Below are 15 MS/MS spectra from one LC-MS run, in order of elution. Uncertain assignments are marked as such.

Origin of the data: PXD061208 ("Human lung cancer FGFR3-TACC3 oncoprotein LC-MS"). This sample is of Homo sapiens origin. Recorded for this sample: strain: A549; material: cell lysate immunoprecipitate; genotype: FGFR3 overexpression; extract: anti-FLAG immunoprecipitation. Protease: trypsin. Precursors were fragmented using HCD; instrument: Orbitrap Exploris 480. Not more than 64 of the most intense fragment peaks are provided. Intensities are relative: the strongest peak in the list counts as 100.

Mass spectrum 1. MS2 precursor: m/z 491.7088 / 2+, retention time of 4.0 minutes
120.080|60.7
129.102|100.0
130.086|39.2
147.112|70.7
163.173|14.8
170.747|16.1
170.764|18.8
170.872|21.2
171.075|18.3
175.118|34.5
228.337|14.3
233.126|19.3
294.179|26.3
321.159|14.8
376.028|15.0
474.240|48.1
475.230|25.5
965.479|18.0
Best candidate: none found

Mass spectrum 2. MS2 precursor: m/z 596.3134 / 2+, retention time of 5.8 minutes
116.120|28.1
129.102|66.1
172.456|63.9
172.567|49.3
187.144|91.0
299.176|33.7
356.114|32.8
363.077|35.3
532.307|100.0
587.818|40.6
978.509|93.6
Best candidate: KVESESKQEK
Probability: 50%
Other possibilities: anything else (confidence 50%)
Fragment ions:
ion	m/z
y4	532.307
y1-H2O	129.102

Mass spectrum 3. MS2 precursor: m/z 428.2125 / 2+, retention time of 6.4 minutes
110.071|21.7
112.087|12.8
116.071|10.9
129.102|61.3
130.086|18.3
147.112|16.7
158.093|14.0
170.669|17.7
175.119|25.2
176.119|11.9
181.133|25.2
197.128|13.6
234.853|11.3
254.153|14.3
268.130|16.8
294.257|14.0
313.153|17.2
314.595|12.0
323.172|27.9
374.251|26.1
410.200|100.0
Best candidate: unidentified

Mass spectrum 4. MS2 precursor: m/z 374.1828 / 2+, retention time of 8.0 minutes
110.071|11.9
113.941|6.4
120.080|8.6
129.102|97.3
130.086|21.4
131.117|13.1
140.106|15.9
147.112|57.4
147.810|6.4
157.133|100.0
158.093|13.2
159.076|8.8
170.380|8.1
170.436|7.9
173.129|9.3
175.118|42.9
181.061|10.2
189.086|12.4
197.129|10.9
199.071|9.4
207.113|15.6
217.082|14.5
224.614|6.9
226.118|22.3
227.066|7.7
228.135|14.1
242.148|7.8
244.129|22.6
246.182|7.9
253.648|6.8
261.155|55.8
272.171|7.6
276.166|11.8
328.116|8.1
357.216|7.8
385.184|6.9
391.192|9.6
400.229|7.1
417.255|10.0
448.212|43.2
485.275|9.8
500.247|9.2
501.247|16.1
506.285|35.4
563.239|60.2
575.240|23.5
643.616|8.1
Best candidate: no reliable match

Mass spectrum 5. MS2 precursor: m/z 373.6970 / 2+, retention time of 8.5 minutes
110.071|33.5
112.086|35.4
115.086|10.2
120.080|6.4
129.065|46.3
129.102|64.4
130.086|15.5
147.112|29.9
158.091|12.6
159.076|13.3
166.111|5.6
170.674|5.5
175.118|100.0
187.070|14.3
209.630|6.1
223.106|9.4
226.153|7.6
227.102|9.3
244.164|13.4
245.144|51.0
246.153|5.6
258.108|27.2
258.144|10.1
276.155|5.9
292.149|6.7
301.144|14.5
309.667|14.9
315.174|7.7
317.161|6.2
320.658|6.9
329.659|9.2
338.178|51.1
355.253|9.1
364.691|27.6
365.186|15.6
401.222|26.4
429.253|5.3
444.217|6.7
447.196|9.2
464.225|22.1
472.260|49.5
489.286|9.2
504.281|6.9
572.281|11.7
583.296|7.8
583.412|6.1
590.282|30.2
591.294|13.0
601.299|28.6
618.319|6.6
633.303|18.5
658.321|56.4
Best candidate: unassigned

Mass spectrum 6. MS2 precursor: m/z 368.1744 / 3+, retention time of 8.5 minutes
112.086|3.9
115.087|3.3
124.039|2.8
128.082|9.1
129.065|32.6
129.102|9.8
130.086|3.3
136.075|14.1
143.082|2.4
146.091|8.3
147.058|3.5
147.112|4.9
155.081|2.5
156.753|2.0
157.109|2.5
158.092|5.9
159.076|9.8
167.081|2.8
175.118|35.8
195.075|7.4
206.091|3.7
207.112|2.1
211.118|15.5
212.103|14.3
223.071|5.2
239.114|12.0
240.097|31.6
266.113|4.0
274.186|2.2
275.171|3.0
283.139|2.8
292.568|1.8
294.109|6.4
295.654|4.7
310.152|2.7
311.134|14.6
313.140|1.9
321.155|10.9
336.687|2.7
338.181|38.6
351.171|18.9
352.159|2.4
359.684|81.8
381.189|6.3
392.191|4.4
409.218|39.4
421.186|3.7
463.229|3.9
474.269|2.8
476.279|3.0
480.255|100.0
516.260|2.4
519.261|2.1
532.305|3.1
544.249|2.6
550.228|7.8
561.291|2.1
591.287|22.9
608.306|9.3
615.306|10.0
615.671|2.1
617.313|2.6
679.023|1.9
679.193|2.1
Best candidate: no peptide assigned

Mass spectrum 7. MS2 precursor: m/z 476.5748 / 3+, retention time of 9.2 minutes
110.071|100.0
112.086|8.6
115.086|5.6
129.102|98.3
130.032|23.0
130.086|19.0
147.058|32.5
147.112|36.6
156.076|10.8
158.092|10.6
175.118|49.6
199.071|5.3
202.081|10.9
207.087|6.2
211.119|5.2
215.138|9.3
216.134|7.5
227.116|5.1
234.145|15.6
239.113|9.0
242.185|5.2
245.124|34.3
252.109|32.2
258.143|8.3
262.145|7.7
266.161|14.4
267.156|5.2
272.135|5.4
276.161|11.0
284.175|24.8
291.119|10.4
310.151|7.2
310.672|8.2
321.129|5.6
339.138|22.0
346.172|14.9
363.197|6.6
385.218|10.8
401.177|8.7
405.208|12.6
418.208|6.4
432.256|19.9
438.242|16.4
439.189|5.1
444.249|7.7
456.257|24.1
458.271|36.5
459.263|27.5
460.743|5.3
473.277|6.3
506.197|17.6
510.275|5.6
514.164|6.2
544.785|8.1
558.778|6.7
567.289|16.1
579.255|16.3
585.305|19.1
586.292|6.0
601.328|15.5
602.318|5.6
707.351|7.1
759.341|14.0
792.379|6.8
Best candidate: unidentified

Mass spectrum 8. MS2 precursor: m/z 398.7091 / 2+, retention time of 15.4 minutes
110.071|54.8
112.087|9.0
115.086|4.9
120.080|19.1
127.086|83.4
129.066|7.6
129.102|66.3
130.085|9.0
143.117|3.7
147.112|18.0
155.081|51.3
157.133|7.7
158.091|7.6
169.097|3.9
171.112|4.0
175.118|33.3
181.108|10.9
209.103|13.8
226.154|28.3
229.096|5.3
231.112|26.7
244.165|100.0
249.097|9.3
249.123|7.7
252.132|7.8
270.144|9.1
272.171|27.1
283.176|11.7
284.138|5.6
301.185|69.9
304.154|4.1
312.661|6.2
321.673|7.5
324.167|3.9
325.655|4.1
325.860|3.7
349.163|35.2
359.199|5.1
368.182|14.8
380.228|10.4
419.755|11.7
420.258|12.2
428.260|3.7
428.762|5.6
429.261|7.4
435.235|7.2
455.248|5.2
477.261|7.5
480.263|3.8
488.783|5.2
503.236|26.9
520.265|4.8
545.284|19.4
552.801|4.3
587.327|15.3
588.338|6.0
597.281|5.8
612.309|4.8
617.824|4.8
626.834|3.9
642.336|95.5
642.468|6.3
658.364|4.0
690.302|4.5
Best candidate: unidentified

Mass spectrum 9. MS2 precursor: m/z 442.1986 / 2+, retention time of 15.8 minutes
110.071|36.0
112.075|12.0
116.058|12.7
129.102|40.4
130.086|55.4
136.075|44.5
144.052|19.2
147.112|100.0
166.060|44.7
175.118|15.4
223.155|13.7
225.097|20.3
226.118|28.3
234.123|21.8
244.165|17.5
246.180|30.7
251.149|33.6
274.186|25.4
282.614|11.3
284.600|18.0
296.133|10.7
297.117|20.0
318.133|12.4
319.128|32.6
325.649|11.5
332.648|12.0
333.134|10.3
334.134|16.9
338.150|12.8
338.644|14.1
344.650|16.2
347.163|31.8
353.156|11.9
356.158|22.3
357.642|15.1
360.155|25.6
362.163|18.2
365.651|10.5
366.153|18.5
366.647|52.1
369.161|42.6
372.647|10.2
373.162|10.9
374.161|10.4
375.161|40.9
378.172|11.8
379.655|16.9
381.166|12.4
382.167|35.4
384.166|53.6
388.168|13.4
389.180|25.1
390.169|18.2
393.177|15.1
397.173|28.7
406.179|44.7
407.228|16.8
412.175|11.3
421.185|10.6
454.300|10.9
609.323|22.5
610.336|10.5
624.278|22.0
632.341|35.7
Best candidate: none found

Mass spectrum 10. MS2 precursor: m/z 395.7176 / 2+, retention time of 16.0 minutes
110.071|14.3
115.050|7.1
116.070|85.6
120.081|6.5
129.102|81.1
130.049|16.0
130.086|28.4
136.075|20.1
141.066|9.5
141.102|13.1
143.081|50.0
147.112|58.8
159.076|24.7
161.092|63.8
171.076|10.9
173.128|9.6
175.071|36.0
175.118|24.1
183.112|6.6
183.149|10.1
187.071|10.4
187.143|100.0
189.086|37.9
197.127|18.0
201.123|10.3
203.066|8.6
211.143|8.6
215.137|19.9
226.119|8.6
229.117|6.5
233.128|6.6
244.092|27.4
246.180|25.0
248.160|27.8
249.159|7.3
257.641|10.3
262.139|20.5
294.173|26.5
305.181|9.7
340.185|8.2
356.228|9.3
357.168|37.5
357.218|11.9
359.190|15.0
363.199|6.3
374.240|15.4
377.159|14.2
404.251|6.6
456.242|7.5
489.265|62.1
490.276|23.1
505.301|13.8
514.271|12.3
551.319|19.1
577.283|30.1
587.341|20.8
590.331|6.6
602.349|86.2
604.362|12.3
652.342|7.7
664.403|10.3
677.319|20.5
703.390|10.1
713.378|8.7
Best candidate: STLDQVK
Probability: 95%
Matched intensity: 34%
Fragment ions:
ion	m/z
y1	147.112
y2	246.180
y3	374.240
y4	489.265
y5	602.349
y6	703.390
b2	189.086
y1-H2O	129.102
y1-NH3	130.086
y3-H2O	356.228
b2-H2O	171.076
a2	161.092
int(LDQV)	456.242

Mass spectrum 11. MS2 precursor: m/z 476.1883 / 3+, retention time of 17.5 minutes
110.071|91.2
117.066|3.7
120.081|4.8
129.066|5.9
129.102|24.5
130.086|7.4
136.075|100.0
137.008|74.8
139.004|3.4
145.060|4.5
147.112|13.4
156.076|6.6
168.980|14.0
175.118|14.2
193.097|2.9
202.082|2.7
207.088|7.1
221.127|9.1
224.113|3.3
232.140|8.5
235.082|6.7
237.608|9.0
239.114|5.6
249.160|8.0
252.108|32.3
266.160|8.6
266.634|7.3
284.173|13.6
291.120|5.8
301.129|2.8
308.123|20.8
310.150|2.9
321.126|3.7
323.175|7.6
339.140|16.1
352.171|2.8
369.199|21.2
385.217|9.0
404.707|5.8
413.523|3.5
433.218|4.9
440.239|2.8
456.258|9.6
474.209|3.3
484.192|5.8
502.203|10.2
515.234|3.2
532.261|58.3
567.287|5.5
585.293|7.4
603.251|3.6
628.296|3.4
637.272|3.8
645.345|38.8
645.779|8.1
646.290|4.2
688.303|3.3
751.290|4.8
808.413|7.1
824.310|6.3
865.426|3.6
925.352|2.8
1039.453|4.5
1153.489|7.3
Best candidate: no reliable match
Several fragments fit a peptide of similar m/z: SGYLYHGR/2 at m/z 476.73, with b2 145.060, y1 175.118, y2 232.140, b3 308.123, y3 369.199, y4 532.261, y5 645.345, y6 808.413, y7 865.426

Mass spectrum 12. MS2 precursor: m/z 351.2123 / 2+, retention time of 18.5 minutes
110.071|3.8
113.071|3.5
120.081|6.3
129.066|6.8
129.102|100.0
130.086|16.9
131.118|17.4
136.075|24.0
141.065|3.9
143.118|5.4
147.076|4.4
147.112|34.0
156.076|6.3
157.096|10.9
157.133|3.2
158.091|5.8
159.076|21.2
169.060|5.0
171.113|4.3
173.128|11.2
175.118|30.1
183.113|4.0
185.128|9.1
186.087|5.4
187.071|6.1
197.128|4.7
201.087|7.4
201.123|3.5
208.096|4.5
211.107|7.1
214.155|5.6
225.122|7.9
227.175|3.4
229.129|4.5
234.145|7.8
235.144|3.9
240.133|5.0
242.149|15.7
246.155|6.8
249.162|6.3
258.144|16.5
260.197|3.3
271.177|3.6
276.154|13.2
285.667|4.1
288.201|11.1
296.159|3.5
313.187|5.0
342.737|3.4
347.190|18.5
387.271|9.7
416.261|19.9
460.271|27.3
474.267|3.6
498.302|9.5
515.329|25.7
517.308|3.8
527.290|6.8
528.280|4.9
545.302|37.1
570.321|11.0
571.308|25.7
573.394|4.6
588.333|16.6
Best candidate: no peptide assigned

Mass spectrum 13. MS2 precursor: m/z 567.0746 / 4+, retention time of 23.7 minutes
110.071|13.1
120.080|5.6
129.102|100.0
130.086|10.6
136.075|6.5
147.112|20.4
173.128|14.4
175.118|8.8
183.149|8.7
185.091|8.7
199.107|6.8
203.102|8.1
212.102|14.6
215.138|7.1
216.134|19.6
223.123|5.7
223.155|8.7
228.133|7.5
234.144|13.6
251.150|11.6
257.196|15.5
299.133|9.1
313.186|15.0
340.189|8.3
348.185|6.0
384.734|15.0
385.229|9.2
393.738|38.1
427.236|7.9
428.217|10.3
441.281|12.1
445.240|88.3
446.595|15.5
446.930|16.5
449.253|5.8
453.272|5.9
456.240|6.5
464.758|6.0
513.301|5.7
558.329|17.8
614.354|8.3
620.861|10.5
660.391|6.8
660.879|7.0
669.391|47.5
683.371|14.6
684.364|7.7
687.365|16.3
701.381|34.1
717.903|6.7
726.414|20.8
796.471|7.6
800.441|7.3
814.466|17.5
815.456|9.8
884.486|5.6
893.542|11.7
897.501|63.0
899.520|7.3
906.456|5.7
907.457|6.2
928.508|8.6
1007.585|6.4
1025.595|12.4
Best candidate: no confident match

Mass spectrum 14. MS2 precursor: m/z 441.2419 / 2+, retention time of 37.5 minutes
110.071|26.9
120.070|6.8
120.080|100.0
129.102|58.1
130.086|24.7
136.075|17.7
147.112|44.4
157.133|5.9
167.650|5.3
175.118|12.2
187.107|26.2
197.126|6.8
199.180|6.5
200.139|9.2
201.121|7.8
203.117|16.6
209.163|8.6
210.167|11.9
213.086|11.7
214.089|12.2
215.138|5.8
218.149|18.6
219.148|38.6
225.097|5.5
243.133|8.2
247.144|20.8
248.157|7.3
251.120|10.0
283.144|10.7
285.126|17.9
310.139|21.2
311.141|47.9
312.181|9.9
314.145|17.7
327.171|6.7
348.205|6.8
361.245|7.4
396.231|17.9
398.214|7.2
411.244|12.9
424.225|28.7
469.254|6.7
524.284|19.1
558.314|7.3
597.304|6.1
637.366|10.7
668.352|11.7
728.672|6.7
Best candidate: no peptide assigned

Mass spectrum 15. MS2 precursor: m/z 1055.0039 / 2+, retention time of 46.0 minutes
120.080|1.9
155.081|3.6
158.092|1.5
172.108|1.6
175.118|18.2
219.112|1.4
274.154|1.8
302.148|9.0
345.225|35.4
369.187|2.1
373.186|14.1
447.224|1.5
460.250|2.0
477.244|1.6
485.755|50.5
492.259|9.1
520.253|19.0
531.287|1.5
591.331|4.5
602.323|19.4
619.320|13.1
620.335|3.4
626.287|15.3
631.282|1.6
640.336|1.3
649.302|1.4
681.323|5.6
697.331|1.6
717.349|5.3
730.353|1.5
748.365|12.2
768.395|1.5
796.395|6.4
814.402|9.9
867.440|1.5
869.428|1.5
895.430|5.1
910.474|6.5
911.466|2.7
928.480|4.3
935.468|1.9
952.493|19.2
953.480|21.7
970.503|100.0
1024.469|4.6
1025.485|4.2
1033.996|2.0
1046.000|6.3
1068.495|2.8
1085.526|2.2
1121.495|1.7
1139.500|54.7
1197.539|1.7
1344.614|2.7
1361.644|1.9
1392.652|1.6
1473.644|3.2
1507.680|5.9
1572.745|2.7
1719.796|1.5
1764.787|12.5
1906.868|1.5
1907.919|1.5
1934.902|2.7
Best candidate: unidentified